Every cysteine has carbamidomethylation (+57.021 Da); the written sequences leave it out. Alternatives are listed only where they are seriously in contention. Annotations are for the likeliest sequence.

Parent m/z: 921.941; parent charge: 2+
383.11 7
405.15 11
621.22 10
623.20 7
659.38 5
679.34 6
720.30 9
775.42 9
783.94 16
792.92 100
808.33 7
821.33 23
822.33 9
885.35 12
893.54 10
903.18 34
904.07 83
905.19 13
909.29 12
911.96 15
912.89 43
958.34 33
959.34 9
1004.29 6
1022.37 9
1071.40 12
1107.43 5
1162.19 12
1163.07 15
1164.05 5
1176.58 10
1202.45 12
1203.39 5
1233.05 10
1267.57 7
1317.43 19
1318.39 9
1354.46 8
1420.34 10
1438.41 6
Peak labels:
y3 +MVR 405.15
y5 +TD 621.22
y6 +V 720.30
y7 +T 821.33
y8 +H 958.34
y9 +L 1071.40
y10 +M 1202.45
y11 +D 1317.43
y11²⁺ 659.38
y14²⁺ +PAV 792.92
b8 885.35
b9 +H 1022.37
b13 1438.41
y14-H2O²⁺ 783.94
b6-H2O 623.20
b9-H2O 1004.29
parent-H2O²⁺ 912.89
y7 iso1 822.33
y8 iso1 959.34
y10 iso1 1203.39
y11 iso1 1318.39
Suggested sequence: EEPAVDMLHTVTDMVR (99%)
Elemental formula: C77H127N21O27S2
Calculated mass: 1841.8652 Da
Bond coverage: 9 of 15
Protein match: Interferon-induced GTP-binding protein Mx1 (MX1, P20591)
Location: 466-481
Protein's organism: Homo sapiens
Order not shown by the fragments: P3-V5, T12-D13, M14-R16

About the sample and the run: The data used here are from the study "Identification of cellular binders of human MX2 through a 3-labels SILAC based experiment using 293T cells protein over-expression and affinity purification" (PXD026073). Sample: Homo sapiens. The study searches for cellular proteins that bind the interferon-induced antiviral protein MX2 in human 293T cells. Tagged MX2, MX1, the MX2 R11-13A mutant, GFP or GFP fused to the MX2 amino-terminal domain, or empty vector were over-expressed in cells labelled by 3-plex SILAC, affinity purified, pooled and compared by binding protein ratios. Experimental condition: strain: 293T; material: cell lysate; extract: streptavidin affinity purification. Digestion: trypsin. MS instrument: LTQ Orbitrap Velos. The fragment scans are low resolution (about ±0.5 m/z).